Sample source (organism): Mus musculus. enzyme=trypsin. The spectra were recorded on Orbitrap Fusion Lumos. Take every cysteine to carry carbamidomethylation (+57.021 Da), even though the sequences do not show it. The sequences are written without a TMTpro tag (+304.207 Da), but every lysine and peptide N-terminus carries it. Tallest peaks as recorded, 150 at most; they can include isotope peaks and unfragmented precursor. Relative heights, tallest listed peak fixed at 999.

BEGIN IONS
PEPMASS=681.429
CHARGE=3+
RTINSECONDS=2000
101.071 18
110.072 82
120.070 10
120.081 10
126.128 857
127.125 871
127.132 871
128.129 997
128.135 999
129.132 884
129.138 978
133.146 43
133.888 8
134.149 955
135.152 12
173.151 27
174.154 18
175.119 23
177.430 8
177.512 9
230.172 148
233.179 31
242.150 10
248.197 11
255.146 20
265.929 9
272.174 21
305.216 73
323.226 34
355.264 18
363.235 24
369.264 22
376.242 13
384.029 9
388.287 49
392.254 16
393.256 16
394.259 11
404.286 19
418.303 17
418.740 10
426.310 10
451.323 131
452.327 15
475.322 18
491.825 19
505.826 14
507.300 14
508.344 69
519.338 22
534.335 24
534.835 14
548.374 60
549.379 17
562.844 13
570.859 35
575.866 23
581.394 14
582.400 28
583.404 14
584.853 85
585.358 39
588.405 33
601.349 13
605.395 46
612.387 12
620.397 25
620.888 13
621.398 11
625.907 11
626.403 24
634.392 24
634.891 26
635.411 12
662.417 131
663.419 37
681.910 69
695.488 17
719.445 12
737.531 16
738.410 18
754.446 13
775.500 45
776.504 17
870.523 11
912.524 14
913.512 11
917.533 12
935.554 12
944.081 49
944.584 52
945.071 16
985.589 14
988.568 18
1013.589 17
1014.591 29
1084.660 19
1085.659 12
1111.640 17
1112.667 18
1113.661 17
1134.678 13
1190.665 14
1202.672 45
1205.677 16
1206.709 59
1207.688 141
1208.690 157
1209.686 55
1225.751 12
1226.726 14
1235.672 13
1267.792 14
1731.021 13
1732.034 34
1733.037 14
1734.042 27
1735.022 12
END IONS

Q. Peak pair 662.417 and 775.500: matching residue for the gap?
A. Measured gap 113.083 versus residue mass 113.084: a match to leucine or isoleucine (L/I).

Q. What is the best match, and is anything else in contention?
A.
1. KLCGTVLGGPK: 99%

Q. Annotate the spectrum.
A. 451.323 is y1, 548.374 is y2, 605.395 is y3, 662.417 is y4, 775.500 is y5, 737.531 is b1, 369.264 is b1^2, 505.826 is b3^2, 534.335 is b4^2, 584.853 is b5^2, 1267.792 is b6, 634.392 is b6^2, 719.445 is b8^2, 305.216 is tag ion, 126.128 is tag reporter, 127.125 is tag reporter, 127.132 is tag reporter, 128.129 is tag reporter, 128.135 is tag reporter, 129.132 is tag reporter, 129.138 is tag reporter, 133.146 is tag reporter, 134.149 is tag reporter, 135.152 is tag reporter, 452.327 is y1 isotope, 534.835 is b4^2 isotope, 549.379 is y2 isotope, 585.358 is b5^2 isotope, 634.891 is b6^2 isotope, 663.419 is y4 isotope, 776.504 is y5 isotope

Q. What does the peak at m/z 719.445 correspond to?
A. m/z 719.445 = b8^2; the first 8 residues (KLCGTVLG), charge 2+.

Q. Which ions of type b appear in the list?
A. b1, b3, b4, b5, b6 and b8.